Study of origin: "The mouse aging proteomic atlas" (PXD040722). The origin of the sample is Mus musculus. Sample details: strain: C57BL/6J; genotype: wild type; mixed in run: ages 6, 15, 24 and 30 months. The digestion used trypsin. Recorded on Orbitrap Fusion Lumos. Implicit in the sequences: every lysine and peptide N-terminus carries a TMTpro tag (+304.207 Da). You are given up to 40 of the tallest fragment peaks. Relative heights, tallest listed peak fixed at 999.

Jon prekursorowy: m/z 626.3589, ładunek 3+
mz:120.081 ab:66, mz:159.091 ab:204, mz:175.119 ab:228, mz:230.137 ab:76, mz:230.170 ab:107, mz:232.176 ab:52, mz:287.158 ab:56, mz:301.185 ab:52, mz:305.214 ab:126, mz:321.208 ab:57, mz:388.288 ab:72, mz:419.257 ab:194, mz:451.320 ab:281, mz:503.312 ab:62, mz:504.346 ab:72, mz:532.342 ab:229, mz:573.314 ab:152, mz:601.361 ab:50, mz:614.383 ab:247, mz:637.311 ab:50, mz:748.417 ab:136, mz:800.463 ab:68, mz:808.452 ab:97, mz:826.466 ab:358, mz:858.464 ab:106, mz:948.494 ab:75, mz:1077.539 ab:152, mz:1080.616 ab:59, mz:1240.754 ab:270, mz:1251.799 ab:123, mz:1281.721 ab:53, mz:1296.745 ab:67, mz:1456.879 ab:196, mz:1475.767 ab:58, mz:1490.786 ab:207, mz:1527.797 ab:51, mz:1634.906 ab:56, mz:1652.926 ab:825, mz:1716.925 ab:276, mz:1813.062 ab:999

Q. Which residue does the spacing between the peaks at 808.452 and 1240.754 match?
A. The difference is 432.302, which corresponds to lysine (K) with a TMTpro tag, residue mass 432.302.

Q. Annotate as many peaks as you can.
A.
ion	m/z
y1 +R	175.12
y5	637.31
b1 +N	419.26
b2 +I	532.34
b4 +FE	808.45
b5 +K	1240.75
y5-CH4SO	573.31
y8-CH4SO	1281.72
a2	504.35
immonium F	120.08
tag ion	305.21

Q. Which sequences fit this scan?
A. NIFEKPFM[Oxidation]AR (prob. 0.99)

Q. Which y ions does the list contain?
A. y1 and y5.